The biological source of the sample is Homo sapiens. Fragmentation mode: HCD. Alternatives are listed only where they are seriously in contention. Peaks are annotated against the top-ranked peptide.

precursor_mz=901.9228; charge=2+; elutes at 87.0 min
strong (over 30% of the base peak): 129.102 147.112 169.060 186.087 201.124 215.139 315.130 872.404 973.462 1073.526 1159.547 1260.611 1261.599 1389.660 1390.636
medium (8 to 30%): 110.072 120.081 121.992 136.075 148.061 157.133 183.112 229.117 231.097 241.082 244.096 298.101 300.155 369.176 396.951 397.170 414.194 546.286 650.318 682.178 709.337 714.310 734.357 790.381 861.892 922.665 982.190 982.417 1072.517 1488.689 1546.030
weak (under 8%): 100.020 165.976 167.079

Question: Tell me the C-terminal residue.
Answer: E, glutamate.

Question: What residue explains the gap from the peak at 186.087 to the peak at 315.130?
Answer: Measured gap 129.043 versus residue mass 129.043: a match to glutamate (E).

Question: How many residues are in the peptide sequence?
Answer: Length: 15 residues.

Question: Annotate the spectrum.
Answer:
- 315.130: b3+
- 973.462: y7+
- 186.087: b2+
- 1260.611: y10+
- 1389.660: y11+
- 1159.547: y9+
- 872.404: y6+
- 169.060: b2-NH3+
- 201.124: internal-VT
- 546.286: y4+
- 1072.517: y8+
- 136.075: imm(Y)
- 298.101: b3-NH3+
- 231.097: internal-ET
- 229.117: internal-EV
- 414.194: b4+
- 183.112: internal-VT-H2O
- 397.170: b4-NH3+
- 148.061: y1+

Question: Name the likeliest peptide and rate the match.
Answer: GQEVETSVTYYRLEE
Match confidence: almost certain, 99%